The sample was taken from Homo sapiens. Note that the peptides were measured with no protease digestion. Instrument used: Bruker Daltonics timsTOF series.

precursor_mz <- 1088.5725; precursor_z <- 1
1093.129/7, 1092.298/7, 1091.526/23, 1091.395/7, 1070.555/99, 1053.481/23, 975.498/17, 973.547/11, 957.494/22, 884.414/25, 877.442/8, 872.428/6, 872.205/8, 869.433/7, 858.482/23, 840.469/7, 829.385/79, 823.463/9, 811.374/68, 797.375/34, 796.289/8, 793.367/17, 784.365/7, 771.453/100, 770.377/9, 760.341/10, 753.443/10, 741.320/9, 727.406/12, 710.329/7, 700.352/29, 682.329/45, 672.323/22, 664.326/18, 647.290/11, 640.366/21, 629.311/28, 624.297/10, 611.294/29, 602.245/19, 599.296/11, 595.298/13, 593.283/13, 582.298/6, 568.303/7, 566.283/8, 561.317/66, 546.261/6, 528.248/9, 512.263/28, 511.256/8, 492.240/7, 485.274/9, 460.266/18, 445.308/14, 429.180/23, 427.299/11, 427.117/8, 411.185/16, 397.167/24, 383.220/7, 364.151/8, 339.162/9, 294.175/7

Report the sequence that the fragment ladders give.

Precursor m/z 1088.5725 at 1+ works out to 1087.565 Da neutral mass.

The y series goes from the C-terminus, and its starting value is water plus a proton (19.018):
y ion 460.266: +441.248 = an unresolved gap
y ion 561.317: +101.051 = T
y ion 771.453: +210.136 = a gap that could be L/I + P
y ion 858.482: +87.029 = S
End of the y ladder to MH+: 230.09 = a gap that could be E + T, or M + V

Here is the b series, read from the N-terminus and starting from a proton (1.007):
b ion 528.248: +527.241 = an unresolved gap
b ion 629.311: +101.063 = T
b ion 700.352: +71.041 = A
b ion 829.385: +129.033 = E
b ion 957.494: +128.109 = K
Delta mass, final b ion to full peptide (MH+ minus water): 113.07 = L/I

Result: [230.09]S[210.136]TAEKL, incomplete where a mass is shown. Mass does not tell L from I, so L stands for either.

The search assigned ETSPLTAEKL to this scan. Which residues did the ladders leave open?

ET accounts for the 230.09 gap (calc. 230.090).
PL accounts for the 210.136 gap (calc. 210.137).
The whole peptide comes to 1087.576 Da, against 1087.565 measured.

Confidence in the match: very high
Fragment assignments:
mz,ion
383.220,int. PLTA
460.266,y4
512.263,int. PLTAE
528.248,b5
561.317,y5
611.294,b6-H2O
629.311,b6
640.366,int. PLTAEK
682.329,b7-H2O
700.352,b7
753.443,y7-H2O
771.453,y7
811.374,b8-H2O
829.385,b8
840.469,y8-H2O
858.482,y8
957.494,b9
1070.555,prec-H2O
Likely also present: DTLSSGVHSW, charge 1, m/z 1088.49; its peaks: y3 429.180, b8 797.375, y8 872.428, b9 884.414